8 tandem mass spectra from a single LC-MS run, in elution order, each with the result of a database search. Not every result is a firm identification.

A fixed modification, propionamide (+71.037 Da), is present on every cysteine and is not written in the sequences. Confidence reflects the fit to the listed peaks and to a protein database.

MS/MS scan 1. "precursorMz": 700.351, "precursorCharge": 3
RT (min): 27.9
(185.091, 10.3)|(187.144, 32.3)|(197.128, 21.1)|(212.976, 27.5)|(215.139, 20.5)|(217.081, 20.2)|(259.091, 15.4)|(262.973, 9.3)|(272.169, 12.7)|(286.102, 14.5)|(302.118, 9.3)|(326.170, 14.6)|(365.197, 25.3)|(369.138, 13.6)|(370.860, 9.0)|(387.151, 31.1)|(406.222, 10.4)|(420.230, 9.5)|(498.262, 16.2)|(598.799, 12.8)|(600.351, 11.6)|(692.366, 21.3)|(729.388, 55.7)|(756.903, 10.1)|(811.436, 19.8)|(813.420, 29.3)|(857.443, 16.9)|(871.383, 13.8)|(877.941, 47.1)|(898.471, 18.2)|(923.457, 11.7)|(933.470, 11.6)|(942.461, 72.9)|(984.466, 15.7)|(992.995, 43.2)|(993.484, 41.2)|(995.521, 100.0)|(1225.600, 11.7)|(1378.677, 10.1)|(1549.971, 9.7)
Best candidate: LTEENQGLRAEQPSSSVPR isolated at M+1 (0.90)
Peaks accounted for: 272.169 = y2; 729.388 = y7; 365.197 = y7^2; 857.443 = y8; 692.366 = y13^2; 813.420 = y15^2; 877.941 = y16^2; 942.461 = y17^2; 215.139 = b2; 598.799 = y11-NH3^2; 984.466 = y18-NH3^2; 197.128 = b2-H2O; 326.170 = b3-H2O; 187.144 = a2; 185.091 = internal PS; 259.091 = internal EE

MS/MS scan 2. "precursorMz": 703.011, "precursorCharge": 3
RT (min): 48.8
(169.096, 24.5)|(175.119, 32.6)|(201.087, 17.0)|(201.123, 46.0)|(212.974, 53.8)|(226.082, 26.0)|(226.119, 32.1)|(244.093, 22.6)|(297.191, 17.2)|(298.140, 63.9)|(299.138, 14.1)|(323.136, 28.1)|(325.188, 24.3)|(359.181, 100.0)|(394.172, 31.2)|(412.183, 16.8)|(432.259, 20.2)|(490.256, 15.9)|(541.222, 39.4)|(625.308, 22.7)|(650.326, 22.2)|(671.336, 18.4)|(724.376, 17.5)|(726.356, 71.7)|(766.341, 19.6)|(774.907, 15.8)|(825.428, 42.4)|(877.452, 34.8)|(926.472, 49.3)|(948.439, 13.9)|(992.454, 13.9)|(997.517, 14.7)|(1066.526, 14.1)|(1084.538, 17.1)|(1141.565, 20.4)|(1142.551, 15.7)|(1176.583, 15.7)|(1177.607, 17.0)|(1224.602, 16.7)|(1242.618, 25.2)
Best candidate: ENPAEPGAVTGSATVTTFW[Oxidation]R (0.70)
Peaks accounted for: 175.119 = y1; 625.308 = y4; 726.356 = y5; 825.428 = y6; 926.472 = y7; 997.517 = y8; 1084.538 = y9; 1141.565 = y10; 1242.618 = y11; 671.336 = y12^2; 244.093 = b2; 412.183 = b4; 541.222 = b5; 766.341 = b8; 359.181 = y2-H2O; 490.256 = y8-H2O^2; 1066.526 = y9-H2O; 1224.602 = y11-H2O; 774.907 = y15-H2O^2; 226.082 = b2-H2O; 323.136 = b3-H2O; 394.172 = b4-H2O; 948.439 = b10-H2O; 169.096 = internal PA; 201.087 = internal AE; 201.123 = internal VT; 226.119 = internal PGA; 298.140 = internal PAE; 325.188 = internal PGAV

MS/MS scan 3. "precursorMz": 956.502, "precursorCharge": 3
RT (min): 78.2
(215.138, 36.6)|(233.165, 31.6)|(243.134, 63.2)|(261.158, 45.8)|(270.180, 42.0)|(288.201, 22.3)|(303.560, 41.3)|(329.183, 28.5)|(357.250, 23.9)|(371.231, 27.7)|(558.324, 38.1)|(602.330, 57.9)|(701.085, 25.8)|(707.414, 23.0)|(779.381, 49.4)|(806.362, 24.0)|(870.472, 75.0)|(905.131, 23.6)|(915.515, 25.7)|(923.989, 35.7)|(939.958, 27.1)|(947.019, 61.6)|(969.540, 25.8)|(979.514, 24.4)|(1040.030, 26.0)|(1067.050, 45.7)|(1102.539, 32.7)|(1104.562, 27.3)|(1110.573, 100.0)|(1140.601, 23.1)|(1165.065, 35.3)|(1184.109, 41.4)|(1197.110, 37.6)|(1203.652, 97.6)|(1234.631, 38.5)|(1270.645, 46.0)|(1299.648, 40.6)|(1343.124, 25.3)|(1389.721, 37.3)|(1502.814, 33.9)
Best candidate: GVLETFSGTETNKIWPHVYAFLQTK isolated at M+1 (0.90)
Peaks accounted for: 707.414 = y6; 870.472 = y7; 969.540 = y8; 1203.652 = y10; 602.330 = y10^2; 1389.721 = y11; 1502.814 = y12; 1067.050 = y18^2; 1110.573 = y19^2; 1184.109 = y20^2; 1234.631 = y21^2; 270.180 = b3; 979.514 = y16-NH3^2; 215.138 = internal LE-CO; 233.165 = internal FL-CO; 243.134 = internal LE; 261.158 = internal FL

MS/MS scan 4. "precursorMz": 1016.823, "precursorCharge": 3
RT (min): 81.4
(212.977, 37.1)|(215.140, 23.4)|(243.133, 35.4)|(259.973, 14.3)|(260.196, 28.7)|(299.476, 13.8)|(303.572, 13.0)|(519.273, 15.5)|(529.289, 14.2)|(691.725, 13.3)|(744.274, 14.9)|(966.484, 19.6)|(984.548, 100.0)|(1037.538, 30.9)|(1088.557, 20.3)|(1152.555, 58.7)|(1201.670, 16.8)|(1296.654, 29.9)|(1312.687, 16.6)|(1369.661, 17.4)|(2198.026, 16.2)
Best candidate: LEEASLLHQFQADADDIDAW[Dioxidation]M[Oxidation]LDILK (0.35)
Peaks accounted for: 260.196 = y2; 966.484 = y7; 1037.538 = y8; 519.273 = y8^2; 1152.555 = y9; 243.133 = b2; 1296.654 = b11; 1088.557 = y9-CH4SO; 215.140 = a2

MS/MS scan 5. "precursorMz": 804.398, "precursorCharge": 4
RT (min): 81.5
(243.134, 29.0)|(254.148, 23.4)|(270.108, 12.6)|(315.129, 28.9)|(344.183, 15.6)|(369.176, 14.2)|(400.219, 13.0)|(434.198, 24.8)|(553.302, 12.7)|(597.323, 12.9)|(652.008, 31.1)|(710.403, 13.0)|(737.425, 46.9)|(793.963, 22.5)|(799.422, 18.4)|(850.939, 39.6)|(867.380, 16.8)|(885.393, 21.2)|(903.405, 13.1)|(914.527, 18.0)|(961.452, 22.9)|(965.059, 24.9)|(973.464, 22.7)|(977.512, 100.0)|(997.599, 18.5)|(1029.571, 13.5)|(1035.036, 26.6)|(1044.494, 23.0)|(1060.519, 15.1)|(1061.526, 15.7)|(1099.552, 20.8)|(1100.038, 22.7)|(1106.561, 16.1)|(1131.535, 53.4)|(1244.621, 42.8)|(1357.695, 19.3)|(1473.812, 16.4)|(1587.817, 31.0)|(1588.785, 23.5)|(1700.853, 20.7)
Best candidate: AQDLGDTTTLEDPGVITEILSAYQEYKDK isolated at M+1 (0.90)
Peaks accounted for: 553.302 = y4; 973.464 = y7; 1044.494 = y8; 1131.535 = y9; 1244.621 = y10; 1357.695 = y11; 1587.817 = y13; 1700.853 = y14; 850.939 = y14^2; 977.512 = y17^2; 652.008 = y17^3; 1035.036 = y18^2; 1099.552 = y19^2; 315.129 = b3; 903.405 = b9; 885.393 = b9-H2O; 243.134 = internal LE; 254.148 = internal PGV; 270.108 = internal DPG; 344.183 = internal TLE; 369.176 = internal DPGV; 597.323 = internal PGVITE

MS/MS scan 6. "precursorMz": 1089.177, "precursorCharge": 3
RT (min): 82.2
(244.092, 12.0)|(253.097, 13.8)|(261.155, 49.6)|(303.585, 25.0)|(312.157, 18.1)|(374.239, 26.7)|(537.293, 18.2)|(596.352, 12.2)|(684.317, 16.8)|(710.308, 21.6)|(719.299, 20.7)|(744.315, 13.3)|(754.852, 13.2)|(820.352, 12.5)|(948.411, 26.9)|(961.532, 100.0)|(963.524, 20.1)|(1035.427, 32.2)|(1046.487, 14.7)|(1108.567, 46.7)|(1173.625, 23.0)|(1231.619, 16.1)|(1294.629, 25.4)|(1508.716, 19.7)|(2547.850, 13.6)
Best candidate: YTDPQNTQSPFSAALADYWM[Oxidation]PVDLYIGGK isolated at M+1 (0.90)
Peaks accounted for: 261.155 = y3; 374.239 = y4; 537.293 = y5; 961.532 = y9; 1108.567 = y10; 1294.629 = y11; 719.299 = b6; 820.352 = b7; 948.411 = b8; 1035.427 = b9; 312.157 = internal PVD

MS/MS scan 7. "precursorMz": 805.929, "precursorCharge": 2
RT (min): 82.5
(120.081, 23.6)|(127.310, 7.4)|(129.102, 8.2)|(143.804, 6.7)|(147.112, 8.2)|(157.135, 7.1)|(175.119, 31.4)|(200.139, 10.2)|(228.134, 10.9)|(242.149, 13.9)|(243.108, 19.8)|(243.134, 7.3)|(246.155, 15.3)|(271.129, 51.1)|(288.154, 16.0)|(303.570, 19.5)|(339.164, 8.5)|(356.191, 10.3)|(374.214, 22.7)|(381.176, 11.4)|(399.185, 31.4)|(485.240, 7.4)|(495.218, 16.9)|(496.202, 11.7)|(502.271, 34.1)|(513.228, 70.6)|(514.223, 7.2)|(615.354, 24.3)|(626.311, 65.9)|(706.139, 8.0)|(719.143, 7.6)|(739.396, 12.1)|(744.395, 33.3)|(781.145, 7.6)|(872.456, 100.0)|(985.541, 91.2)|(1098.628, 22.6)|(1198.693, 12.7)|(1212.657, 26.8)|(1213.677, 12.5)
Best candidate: [Formyl]-ELQNLIQELQQAR (0.90)
Peaks accounted for: 175.119 = y1; 246.155 = y2; 374.214 = y3; 502.271 = y4; 615.354 = y5; 744.395 = y6; 872.456 = y7; 985.541 = y8; 1098.628 = y9; 1212.657 = y10; 271.129 = b2; 399.185 = b3; 513.228 = b4; 626.311 = b5; 739.396 = b6; 485.240 = y4-NH3; 381.176 = b3-H2O; 495.218 = b4-H2O; 496.202 = b4-NH3; 243.134 = a2; 200.139 = internal NL-CO; 228.134 = internal NL; 242.149 = internal LQ; 243.108 = internal QN; 356.191 = internal LQN

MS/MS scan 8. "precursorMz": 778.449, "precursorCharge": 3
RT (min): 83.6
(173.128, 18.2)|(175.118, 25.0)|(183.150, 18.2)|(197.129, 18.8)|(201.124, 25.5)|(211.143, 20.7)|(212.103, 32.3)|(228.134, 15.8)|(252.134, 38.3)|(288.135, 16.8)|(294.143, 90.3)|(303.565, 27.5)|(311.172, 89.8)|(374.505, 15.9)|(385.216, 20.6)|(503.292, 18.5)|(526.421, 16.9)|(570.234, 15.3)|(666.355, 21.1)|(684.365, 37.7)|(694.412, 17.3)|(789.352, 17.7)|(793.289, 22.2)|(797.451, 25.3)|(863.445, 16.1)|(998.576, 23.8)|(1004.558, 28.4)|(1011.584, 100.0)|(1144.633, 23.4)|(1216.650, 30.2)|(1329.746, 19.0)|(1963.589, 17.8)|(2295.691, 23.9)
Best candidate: NPVPPISSVLLAFSLLGELHTK isolated at M+1 (0.90)
Peaks accounted for: 385.216 = y3; 684.365 = y6; 797.451 = y7; 1144.633 = y10; 1011.584 = y19^2; 212.103 = b2; 311.172 = b3; 666.355 = y6-H2O; 294.143 = b3-NH3; 173.128 = internal IS-CO; 183.150 = internal PI-CO; 197.129 = internal PV; 201.124 = internal IS; 211.143 = internal PI

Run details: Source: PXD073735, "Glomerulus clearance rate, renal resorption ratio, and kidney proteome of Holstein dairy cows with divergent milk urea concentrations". Taxonomy: Bos taurus. The peptides result from digestion with trypsin. Acquisition instrument: Q Exactive HF.